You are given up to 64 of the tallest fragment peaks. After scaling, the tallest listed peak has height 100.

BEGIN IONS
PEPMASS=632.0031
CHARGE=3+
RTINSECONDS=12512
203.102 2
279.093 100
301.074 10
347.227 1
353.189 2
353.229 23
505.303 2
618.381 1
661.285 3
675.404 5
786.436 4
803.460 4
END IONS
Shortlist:
#1 TEMDALVAFLQGLGTSIK (90%)
Modified residues: none
Formula: C84H140N20O27S
Precursor mass error: -2.3 ppm
Bonds covered: 6 of 17
Protein match: Cytochrome c oxidase, cbb3-type, CcoO subunit (ccoO1, Q9I3G4)
Position in protein: 183-200
Assignments: 347.227 [y3], 505.303 [y5], 618.381 [y6], 675.404 [y7], 803.460 [y8], 661.285 [b6], 786.436 [y8-NH3], 203.102 [a2]

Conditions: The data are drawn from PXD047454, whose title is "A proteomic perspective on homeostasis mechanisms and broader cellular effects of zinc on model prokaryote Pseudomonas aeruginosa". The origin of the sample is Pseudomonas aeruginosa PAO1. Recorded for this sample: material: cells; medium: M9 minimal medium; time: 16 h (mid-log phase). Proteins were digested with trypsin. Instrument: Q Exactive.